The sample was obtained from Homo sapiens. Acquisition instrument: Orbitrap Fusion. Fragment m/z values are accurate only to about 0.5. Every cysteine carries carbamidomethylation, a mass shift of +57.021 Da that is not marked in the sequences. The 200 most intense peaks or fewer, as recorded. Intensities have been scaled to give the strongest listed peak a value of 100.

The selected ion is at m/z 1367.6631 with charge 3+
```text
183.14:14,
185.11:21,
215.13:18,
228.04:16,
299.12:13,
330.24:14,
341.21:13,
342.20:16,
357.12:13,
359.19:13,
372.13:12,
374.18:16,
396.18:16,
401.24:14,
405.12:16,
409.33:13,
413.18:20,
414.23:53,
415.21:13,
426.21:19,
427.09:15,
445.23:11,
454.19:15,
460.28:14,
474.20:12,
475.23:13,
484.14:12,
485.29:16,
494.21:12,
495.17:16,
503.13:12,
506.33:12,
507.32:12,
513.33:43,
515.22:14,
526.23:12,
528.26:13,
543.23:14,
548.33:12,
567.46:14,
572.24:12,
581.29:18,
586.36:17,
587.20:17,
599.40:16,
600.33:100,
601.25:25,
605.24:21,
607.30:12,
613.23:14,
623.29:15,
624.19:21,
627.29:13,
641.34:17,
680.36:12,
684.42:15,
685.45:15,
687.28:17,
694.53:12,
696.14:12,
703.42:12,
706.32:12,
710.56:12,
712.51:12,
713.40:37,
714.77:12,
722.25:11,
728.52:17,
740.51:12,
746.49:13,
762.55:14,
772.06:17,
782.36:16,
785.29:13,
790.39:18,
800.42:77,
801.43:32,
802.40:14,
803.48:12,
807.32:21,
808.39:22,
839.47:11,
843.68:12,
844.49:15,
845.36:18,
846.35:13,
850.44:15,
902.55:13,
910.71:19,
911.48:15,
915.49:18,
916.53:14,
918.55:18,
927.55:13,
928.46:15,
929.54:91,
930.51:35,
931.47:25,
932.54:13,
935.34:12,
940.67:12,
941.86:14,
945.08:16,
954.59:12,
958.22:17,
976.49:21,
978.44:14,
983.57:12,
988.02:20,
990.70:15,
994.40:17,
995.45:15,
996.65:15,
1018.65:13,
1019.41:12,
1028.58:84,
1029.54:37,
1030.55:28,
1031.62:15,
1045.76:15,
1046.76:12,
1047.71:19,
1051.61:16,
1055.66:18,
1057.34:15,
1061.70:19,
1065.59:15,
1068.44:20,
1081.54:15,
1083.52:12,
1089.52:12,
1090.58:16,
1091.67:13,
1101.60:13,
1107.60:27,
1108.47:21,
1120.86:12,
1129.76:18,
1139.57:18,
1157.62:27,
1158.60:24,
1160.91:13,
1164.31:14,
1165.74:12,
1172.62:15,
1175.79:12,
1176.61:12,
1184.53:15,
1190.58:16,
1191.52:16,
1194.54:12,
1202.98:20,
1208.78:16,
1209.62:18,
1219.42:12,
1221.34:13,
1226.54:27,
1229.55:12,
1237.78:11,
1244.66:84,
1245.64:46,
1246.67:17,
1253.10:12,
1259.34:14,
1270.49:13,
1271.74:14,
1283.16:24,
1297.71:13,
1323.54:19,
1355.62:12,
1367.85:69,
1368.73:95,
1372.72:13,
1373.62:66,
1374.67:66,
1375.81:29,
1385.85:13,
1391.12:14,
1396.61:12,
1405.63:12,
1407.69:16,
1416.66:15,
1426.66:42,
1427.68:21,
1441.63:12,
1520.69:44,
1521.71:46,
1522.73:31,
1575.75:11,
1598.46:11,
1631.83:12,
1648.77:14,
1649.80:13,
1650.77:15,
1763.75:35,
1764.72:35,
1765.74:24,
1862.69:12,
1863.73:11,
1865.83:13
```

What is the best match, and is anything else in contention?
EK(+8)EEVGQWLTNTIDTLNMQVDQFESEVESLSVQTR(+10) [secure]

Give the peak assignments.
185.11,y1
414.23,y3
513.33,y4
600.33,y5
713.40,y6
800.42,y7
929.54,y8
1028.58,y9
1157.62,y10
1244.66,y11
1373.62,y12
1520.69,y13
1648.77,y14
1763.75,y15
1061.70,y18 2+
1283.16,y22 2+
623.29,b5
680.36,b6
808.39,b7
994.40,b8
1107.60,b9
712.51,b12 2+
990.70,b17 2+
1139.57,y10-H2O
790.39,b7-H2O
976.49,b8-H2O
1089.52,b9-H2O
1190.58,b10-H2O
1405.63,b12-H2O
1355.62,y12-H2O or b23-H2O 2+
415.21,y3 isotope
601.25,y5 isotope
801.43,y7 isotope
930.51,y8 isotope
1029.54,y9 isotope
1108.47,b9 isotope
1158.60,y10 isotope
1245.64,y11 isotope
1374.67,y12 isotope
1521.71,y13 isotope
1649.80,y14 isotope
1764.72,y15 isotope

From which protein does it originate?
CCR4-NOT transcription complex subunit 3 (CNOT3, O75175), residues 120 to 154.

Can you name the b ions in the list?
b5, b6, b7, b8, b9, b12 and b17.